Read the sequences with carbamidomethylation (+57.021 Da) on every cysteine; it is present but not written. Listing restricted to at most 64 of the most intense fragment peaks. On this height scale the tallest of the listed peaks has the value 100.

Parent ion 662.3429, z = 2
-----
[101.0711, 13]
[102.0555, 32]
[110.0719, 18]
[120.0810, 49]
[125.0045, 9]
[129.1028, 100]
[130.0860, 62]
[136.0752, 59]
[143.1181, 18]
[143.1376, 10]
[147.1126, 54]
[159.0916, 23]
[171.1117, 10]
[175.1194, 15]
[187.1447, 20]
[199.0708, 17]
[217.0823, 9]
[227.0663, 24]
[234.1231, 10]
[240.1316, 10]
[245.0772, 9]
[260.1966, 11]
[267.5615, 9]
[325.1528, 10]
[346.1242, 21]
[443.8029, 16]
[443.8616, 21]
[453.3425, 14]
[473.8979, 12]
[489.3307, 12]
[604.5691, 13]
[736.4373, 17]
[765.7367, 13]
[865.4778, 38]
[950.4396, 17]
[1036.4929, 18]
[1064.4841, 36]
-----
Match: EDTLEILNNLK with a sodium ion in place of a proton (+21.982 Da); the site is not settled - highly likely, 90%
Precursor neutral mass: 1322.671 Da
Peak identities:
* 102.0555 = a1
* 129.1028 = y1-18
* 130.0860 = y1-17
* 147.1126 = y1
* 217.0823 = a2
* 227.0663 = b2-18
* 245.0772 = b2
* 260.1966 = y2
* 346.1242 = b3
* 865.4778 = y7
* 950.4396 = b8
* 1036.4929 = a9
* 1064.4841 = b9

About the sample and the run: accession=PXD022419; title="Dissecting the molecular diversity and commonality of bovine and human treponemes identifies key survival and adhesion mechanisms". Experimental condition: material: cell pellet. The proteins had been digested by trypsin. These spectra were measured on Q Exactive.